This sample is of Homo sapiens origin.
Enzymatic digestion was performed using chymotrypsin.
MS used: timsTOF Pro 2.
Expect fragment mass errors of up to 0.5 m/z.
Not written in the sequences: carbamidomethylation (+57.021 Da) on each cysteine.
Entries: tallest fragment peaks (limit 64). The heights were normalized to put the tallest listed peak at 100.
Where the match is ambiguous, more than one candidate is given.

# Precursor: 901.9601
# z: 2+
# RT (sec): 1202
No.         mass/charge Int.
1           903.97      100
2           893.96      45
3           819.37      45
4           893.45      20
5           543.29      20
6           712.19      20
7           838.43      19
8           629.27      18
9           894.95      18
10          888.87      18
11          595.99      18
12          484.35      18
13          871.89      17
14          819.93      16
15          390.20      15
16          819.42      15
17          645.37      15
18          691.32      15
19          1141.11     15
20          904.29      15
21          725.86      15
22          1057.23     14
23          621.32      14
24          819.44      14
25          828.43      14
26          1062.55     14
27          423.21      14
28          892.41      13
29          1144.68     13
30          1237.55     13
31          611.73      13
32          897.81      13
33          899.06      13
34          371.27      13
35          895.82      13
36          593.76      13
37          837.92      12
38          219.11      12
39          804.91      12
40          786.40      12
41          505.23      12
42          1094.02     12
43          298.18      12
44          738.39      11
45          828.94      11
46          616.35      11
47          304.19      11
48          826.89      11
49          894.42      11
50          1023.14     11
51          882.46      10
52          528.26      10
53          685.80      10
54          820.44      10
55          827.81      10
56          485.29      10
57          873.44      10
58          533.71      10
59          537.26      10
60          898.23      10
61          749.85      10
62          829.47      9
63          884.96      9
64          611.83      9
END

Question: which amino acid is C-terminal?
That is phenylalanine (F).

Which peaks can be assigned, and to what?
390.20	y3 +SHF
505.23	y4 +D
691.32	y6 +SV
819.37	y8 +GA
837.92	y15++
484.35	b4
616.35	a5

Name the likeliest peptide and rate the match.
- KKLNCQVIGASVDSHF (confidence 0.99)